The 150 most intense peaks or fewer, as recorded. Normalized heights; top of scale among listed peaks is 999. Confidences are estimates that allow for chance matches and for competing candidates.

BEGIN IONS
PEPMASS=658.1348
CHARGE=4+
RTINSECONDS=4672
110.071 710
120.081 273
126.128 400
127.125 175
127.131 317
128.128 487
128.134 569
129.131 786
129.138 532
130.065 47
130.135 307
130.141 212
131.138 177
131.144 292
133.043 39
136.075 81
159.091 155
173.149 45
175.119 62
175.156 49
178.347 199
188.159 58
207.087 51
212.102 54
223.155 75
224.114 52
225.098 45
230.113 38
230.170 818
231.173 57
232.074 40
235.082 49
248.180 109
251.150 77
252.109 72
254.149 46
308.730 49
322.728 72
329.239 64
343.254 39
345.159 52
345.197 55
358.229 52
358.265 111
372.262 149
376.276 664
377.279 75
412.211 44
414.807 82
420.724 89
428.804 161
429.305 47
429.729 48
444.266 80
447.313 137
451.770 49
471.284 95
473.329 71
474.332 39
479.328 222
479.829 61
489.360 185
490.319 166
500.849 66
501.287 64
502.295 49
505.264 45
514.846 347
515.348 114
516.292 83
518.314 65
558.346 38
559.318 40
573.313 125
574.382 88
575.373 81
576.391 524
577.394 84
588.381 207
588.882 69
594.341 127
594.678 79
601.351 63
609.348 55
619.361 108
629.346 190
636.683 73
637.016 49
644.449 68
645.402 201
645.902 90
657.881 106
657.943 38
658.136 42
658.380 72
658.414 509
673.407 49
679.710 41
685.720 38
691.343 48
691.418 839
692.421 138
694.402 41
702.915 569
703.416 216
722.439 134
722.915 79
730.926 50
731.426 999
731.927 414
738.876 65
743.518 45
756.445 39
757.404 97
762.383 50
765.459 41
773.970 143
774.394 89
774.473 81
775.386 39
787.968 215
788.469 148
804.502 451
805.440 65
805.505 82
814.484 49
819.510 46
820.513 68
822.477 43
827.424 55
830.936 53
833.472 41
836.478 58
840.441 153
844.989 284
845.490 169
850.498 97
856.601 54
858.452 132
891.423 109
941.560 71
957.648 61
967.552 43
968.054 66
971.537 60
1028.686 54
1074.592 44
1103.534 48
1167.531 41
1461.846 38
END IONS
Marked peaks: none
ID: unknown

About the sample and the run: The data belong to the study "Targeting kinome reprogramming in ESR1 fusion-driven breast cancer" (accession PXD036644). The study covers Homo sapiens and Mus musculus. Sample details: material: patient-derived xenograft tumor; clinical group: ER-positive breast cancer; fraction: 05. The protein sample was treated with trypsin for digestion. The instrument in this experiment was LTQ Orbitrap; ions were fragmented by HCD.